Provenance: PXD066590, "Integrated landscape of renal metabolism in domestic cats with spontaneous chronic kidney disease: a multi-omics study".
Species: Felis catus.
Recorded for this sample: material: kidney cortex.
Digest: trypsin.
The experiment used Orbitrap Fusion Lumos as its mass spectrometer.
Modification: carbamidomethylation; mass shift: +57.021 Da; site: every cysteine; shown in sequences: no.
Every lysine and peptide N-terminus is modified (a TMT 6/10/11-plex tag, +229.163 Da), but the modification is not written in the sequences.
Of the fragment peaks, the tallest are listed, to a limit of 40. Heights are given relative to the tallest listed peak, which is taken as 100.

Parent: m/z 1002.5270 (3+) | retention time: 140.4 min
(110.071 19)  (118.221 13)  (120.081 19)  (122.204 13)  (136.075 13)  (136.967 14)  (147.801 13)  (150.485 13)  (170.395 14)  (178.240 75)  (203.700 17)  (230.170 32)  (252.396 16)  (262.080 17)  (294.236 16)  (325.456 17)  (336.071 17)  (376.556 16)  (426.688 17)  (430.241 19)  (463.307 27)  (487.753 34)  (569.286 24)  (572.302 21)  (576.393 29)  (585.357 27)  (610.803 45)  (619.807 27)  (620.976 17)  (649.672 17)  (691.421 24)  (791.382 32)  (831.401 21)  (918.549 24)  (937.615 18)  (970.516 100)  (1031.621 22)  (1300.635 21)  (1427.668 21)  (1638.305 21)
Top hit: NLQHHDYTPYTFLDLNLDLSK
Certainty: almost certain
Mods: only the fixed ones; Molecular formula: C132[13C]8H211N31[15N]2O40; Monoisotopic mass: 3004.5700 Da; Share of listed intensity explained: 43%; Bond coverage: 10 of 20
Ion assignments: 610.803 b8-H2O++ | 487.753 b6++ | 791.382 b11-H2O++ | 230.170 cleaved tag | 576.393 y3 | 619.807 b8++ | 463.307 y2 | 585.357 b3 | 691.421 y4 | 918.549 y6 | 569.286 b7++ | 1031.621 y7 | 430.241 b5++ | 110.071 imm(H) | 120.081 imm(F) | 136.075 imm(Y)